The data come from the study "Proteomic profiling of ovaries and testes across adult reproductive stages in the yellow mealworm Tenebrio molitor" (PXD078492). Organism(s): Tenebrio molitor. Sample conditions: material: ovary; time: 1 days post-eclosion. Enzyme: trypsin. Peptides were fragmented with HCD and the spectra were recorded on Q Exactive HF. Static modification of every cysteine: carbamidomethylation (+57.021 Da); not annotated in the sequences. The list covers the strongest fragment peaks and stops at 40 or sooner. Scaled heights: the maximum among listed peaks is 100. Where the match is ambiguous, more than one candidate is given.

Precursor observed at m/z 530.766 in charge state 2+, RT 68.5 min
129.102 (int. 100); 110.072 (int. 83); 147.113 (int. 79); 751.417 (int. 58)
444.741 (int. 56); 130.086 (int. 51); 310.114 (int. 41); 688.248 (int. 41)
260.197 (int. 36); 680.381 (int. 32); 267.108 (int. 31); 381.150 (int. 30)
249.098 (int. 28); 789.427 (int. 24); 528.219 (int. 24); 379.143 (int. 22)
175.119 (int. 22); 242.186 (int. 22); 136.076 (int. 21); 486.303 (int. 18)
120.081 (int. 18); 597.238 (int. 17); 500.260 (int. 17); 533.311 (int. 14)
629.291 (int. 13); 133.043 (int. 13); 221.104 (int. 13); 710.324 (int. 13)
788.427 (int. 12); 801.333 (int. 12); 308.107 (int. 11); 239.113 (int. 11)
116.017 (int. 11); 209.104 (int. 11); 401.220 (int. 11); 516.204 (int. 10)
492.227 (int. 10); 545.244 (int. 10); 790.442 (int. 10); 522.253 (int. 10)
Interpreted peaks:
y1 +K	147.113
y2 +L	260.197
y4 +CI	533.311
y5 +F	680.381
y6 +A	751.417
y7^2 +H	444.741
b2 +[Carbamyl]-EH	310.114
b3 +A	381.150
b4 +F	528.219
b5 +C	688.248
b6 +I	801.333
y1-H2O	129.102
y1-NH3	130.086
y2-H2O	242.186
precursor-NH3^2	522.253
int HA	209.104
int FC	308.107
int AFC	379.143
int AFCI	492.227
int HAFC	516.204
immonium H	110.072
immonium F	120.081
immonium C(cam)	133.043
Proposed peptides: {"[Carbamyl]-EHAFCILK": "good, 90%"}
Modifications: carbamylation on the N-terminus
Elemental formula: C47H73N13O13S
Calculated mass: 1059.5172 Da
Explained intensity: 73%
Bonds covered: 7 of 7
Precursor neutral mass: 1059.517 Da
Order not shown by the fragments: none